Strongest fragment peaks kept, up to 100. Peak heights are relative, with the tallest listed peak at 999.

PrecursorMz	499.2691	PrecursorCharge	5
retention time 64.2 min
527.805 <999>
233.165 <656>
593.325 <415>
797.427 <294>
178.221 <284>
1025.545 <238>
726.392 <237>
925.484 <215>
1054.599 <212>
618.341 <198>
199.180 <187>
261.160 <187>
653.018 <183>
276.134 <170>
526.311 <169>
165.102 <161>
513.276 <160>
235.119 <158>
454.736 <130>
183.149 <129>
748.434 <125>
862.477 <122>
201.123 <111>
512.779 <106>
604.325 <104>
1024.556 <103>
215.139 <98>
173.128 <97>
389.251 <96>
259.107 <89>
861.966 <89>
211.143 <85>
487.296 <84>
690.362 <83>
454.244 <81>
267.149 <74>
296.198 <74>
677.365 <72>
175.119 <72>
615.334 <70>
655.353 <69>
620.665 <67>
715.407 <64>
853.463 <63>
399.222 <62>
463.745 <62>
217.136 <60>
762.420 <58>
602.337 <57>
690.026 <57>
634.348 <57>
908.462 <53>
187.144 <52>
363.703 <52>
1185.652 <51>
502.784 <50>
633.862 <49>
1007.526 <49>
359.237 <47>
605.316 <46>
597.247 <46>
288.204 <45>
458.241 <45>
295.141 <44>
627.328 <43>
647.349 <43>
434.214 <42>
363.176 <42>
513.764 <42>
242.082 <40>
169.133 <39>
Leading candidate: LFFQPHQAGLSK[+114.0429]VQAAEHTLR
ID confidence: near certain
Competing matches: nothing close
Theoretical neutral mass: 2491.3084 Da
Precursor mass error: +0.3 ppm
Matched intensity: 40%
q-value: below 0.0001
Protein match: Ubiquitin-like modifier-activating enzyme 5 (UBA5, Q9GZZ9)
Protein's organism: Homo sapiens
Ion assignments: y1 175.12; y2 288.20; y3 389.25; y4 526.31; y5 655.35; y6 726.39; y6^2+ 363.70; y7 797.43; y7^2+ 399.22; y8 925.48; y9 1024.56; y9^2+ 512.78; y11^2+ 677.37; y13^2+ 762.42; y15^2+ 861.97; y16^3+ 620.67; y17^3+ 653.02; b2 261.16; b9^2+ 513.76; y8-NH3 908.46; y8-H2O^2+ 454.24; y8-NH3^2+ 454.74; y9-NH3 1007.53; y15-NH3^2+ 853.46; b5-H2O 615.33; a2 233.17; int QPH 363.18; int PHQA 434.21; int PHQAGL 604.33

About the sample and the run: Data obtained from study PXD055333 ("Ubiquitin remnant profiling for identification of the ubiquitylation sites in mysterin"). Sample source (organism): Homo sapiens. Experimental condition: strain: HEK293T; material: cells; genotype: mysterin RING finger mutant (H4014N) overexpression; extract: K-ε-GG ubiquitin remnant peptide enrichment. Digest: trypsin. Precursors were fragmented using HCD; instrument: Orbitrap Fusion Lumos.